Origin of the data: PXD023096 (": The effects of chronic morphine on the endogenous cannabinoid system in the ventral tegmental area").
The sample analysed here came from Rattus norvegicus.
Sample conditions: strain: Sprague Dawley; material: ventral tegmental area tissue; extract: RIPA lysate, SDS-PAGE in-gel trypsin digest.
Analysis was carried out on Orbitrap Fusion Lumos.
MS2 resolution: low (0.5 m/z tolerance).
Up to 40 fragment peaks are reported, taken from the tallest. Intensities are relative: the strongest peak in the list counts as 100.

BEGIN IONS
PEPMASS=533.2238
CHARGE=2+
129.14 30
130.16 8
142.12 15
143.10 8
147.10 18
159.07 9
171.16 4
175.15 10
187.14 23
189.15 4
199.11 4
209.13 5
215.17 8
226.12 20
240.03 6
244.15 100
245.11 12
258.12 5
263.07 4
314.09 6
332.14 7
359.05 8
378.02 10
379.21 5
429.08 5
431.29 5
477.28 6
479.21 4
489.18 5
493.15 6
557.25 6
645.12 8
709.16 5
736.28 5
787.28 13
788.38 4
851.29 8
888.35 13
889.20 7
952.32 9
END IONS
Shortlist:
  ITDDM(ox)DDPK - near certain, 99%
Modified residues: oxidation on M5 | Chemical formula: C42H68N10O20S | Error: -0.1 ppm | Explained intensity: 52% | Backbone bonds with an ion: 6 of 8 | Organism: Rattus norvegicus | Order not fixed by the main ion series: D4-D6
Fragment annotation:
- y1-H2O, 129.14
- y1, 147.10
- a2, 187.14
- b2, 215.17
- y2-H2O, 226.12
- y2, 244.15
- y3, 359.05
- y6, 736.28
- y7, 851.29
- y8, 952.32